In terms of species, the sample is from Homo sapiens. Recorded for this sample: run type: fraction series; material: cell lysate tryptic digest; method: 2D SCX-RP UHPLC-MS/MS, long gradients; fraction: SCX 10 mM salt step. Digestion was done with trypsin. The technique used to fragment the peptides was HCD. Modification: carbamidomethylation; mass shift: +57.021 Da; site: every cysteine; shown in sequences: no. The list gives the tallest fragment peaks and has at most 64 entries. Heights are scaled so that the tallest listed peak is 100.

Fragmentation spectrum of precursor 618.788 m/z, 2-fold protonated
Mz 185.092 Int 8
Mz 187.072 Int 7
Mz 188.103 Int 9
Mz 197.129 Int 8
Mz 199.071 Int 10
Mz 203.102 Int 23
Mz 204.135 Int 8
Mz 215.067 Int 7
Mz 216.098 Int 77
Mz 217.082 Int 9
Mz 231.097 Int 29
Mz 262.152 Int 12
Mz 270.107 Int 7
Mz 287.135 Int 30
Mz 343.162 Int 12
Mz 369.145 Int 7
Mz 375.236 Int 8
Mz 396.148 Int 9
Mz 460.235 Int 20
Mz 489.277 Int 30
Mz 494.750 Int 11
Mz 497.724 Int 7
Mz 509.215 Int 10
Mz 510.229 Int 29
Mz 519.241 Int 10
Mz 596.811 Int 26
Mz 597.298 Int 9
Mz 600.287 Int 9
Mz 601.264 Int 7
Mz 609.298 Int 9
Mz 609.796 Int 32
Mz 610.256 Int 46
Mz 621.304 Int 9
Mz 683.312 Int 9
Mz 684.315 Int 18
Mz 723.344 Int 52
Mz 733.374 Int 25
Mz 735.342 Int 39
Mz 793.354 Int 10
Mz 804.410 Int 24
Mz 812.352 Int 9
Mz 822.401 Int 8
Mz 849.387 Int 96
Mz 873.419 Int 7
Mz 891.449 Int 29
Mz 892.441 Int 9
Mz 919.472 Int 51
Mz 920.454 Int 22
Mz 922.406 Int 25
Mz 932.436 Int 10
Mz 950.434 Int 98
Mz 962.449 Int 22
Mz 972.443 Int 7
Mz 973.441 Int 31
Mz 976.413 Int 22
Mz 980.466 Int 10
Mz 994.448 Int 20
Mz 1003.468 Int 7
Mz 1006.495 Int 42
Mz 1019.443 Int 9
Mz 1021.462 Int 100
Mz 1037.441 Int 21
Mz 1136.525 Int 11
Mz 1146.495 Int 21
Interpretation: TNATNN(+0.98)MNLSR
Match probability: 65%
Could also be: TNATNNMN(+0.98)LSR - 30%
Precursor neutral mass: 1235.561 Da
Assigned peaks for the leading candidate:
| m/z | ion |
|---|---|
| 188.103 | a(2) |
| 199.071 | b(2)-NH3 |
| 216.098 | b(2) |
| 262.152 | y(2) |
| 270.107 | b(3)-NH3 |
| 287.135 | b(3) |
| 375.236 | y(3) |
| 489.277 | y(4) |
| 735.342 | y(6) |
| 849.387 | y(7) |
| 932.436 | y(8)-H2O |
| 950.434 | y(8) |
| 1003.468 | y(9)-H2O |
| 1021.462 | y(9) |